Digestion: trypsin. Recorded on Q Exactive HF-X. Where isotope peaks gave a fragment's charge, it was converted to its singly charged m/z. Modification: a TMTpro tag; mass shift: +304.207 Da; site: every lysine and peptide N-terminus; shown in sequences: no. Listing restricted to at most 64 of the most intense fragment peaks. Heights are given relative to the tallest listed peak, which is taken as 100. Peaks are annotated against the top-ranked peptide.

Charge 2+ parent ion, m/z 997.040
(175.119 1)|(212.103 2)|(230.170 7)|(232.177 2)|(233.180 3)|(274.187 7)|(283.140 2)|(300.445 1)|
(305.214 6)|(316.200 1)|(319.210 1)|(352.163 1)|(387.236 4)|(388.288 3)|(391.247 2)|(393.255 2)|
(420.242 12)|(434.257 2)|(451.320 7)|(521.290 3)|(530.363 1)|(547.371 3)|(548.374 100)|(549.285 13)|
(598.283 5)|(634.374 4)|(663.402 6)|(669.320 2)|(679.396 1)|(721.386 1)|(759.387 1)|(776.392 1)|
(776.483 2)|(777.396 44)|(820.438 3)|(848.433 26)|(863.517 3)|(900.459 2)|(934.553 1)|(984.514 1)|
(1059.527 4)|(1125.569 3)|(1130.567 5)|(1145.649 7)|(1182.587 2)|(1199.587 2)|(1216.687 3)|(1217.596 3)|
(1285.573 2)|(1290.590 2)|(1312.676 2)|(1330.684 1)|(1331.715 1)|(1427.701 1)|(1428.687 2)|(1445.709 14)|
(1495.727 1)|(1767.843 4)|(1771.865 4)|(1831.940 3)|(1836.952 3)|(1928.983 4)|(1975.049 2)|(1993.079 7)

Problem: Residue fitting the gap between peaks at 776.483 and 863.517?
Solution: Peak-to-peak difference 87.034; matches serine (S), residue mass 87.032.

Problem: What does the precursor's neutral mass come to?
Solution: 1992.065 Da, where the mass equals 2 times (m/z − 1.00728).

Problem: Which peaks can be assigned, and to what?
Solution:
  451.32 y1+
  548.37 y2+
  663.40 y3+
  776.48 y4+
  863.52 y5+
  934.55 y6+
  1145.65 y8+
  1216.69 y9+
  1331.72 y10+
  420.24 b1+
  549.29 b2+
  777.40 b4+
  848.43 b5+
  1059.53 b7+
  1130.57 b8+
  1217.60 b9+
  1330.68 b10+
  1445.71 b11+
  530.36 y2-H2O+
  759.39 b4-H2O+
  1199.59 b9-H2O+
  1312.68 b10-H2O+
  1427.70 b11-H2O+
  1428.69 b11-NH3+
  521.29 a2+
  634.37 a3+
  820.44 a5+
  1993.08 precursor+
  212.10 internal PN
  283.14 internal APN
  598.28 internal PNASLD
  305.21 intact tag

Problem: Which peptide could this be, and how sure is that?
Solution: DEIDAPNASLDPK [near certain, 99%]

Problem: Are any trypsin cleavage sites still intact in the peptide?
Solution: Zero.

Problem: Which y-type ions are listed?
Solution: y1, y2, y3, y4, y5, y6, y8, y9 and y10.

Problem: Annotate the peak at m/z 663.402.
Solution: Ion y3+ is the peak at m/z 663.402: the last 3 residues (DPK), charge 1+.

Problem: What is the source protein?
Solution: Titin (TTN, Q8WZ42), residues 25627 to 25639.